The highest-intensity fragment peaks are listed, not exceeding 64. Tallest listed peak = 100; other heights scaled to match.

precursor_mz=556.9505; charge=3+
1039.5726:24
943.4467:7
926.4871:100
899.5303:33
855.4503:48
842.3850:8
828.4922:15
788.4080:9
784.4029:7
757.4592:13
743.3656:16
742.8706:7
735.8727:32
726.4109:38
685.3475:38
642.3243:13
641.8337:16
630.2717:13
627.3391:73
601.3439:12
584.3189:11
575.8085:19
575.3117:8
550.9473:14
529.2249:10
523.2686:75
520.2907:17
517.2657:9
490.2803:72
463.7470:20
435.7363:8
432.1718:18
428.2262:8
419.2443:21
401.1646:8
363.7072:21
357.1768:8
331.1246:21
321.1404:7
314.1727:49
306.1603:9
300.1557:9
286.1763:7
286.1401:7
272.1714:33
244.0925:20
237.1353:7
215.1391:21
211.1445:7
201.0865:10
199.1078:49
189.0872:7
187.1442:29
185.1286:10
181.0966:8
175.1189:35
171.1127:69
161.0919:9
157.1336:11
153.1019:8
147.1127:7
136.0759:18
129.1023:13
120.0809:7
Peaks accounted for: 926.49 (y8) | 523.27 (y14^3) | 627.34 (y5) | 490.28 (y4) | 171.11 (a2) | 314.17 (y5^2) | 199.11 (b2) | 855.45 (y7) | 726.41 (y6) | 685.35 (y12^2) | 175.12 (y1) | 735.87 (y13^2) | 1039.57 (y9) | 363.71 (y6^2) | 419.24 (y3) | 331.12 (internal-SDQ) | 244.09 (internal-DQ) | 463.75 (y8^2) | 575.81 (y10-17^2) | 432.17 (internal-TSDQ) | 520.29 (y9^2) | 641.83 (y11^2) | 550.95 (prec-18^3) | 630.27 (b6) | 584.32 (y10^2) | 157.13 (internal-IA-28) | 201.09 (internal-AE) | 529.22 (internal-PTSDQ) | 185.13 (internal-IA) | 161.09 (internal-TS-28) | 300.16 (b3) | 306.16 (y2) | 428.23 (y7^2) | 181.10 (b2-18) | 575.31 (y10-18^2) | 357.18 (internal-DQI) | 401.16 (internal-PTSD) | 286.14 (internal-PTS) | 784.40 (y14^2) | 189.09 (internal-TS) | 237.14 (internal-VH)
Assignment: TPTSDQIAEVHALMR
Probability correct: 0.99
Modified residues: none | Molecular formula: C70H117N21O24S | Theoretical neutral mass: 1667.8301 Da | Protein match: Triosephosphate isomerase (tpiA, A1BA25) | Position in protein: 173-187 | Species: Paracoccus denitrificans | Measured neutral mass: 1667.830 Da | Stretches of unproven order: none

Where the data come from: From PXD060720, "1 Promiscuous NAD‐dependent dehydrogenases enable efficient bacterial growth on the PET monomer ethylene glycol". The sample material stems from Paracoccus denitrificans SD1. Protein cleavage by trypsin. Spectra were acquired by HCD fragmentation; the instrument was Orbitrap Exploris 480.